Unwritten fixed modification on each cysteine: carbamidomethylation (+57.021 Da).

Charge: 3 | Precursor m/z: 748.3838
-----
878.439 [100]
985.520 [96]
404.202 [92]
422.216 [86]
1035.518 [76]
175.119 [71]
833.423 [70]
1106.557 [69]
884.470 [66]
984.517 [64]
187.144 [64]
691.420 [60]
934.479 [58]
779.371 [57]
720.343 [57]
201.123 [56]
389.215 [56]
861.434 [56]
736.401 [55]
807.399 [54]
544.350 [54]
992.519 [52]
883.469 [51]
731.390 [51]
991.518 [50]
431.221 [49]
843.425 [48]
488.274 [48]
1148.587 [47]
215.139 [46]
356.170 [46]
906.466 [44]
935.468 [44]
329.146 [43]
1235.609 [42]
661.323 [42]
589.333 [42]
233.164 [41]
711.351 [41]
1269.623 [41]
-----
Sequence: AFHPAHVTIYATTLEDLSEK 90%
Modified residues: none
Chemical formula: C102H155N25O32
Calculated monoisotopic mass: 2242.1270 Da
Matched intensity: 32%
Bond coverage: 9 of 19
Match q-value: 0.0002
Stretches of unproven order: A1-H3, P4-H6, V7-T8, E15-K20
Fragment matches: 356.17 [b3], 422.22 [b8-H2O++], 431.22 [b8++], 661.32 [b6], 720.34 [y6], 833.42 [y7], 843.43 [b8-H2O], 861.43 [b8], 934.48 [y8], 935.47 [y17-H2O++], 1035.52 [y9], 1106.56 [y10], 1269.62 [y11]

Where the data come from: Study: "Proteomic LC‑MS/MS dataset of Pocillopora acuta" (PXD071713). The sample analysed here came from Pocillopora acuta. Sample details: material: whole larvae (pool of 10); time: planula larva. The digestion used trypsin. Acquisition: HCD on Q Exactive HF.